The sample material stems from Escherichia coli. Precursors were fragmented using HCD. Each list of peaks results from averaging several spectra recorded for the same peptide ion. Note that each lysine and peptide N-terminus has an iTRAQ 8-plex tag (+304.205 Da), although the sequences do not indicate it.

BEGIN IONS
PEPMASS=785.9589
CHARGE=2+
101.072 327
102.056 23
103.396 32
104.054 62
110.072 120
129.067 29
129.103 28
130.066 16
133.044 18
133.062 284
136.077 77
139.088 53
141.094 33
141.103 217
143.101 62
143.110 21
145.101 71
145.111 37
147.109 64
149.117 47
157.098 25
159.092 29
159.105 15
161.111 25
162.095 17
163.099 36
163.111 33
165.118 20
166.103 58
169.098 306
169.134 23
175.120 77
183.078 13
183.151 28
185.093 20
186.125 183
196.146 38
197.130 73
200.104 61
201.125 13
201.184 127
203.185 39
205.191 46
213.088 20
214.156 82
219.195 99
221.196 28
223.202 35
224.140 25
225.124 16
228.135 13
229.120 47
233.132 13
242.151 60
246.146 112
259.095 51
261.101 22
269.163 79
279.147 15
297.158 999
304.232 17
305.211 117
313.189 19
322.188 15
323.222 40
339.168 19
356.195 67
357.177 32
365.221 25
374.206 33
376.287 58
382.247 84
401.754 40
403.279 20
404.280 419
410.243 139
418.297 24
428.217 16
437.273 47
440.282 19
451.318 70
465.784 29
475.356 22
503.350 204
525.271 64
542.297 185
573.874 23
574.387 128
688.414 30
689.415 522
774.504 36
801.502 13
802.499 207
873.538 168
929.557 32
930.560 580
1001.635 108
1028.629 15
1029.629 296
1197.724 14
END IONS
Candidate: VVADIAGVPAQIN (confidence 0.99)
PTMs: only the fixed ones; Formula: C63[13C]7H119N18[15N]O21; Intensity explained: 61%; Bonds covered: 11 of 12
Peak assignments:
int. PAQ 297.158
b(7) 930.560
b(4) 689.415
b(1) 404.280
imm. Q 101.072
b(8) 1029.629
y(1) 133.062
b(5) 802.499
b(2) 503.350
y(5) 542.297
b(6) 873.538
int. PAQI 410.243
b(3) 574.387
tag ion 305.211
y(2) 246.146
a(8) 1001.635
y(3)-H2O 356.195
y(5)-NH3 525.271
int. IAG 242.151
a(1) 376.287
y(2)-NH3 229.120
a(5) 774.504
y(3) 374.206
y(3)-NH3 357.177
a(2) 475.356
int. AQI 313.189
y(4)-NH3 428.217
b(10) 1197.724
y(2)-H2O 228.135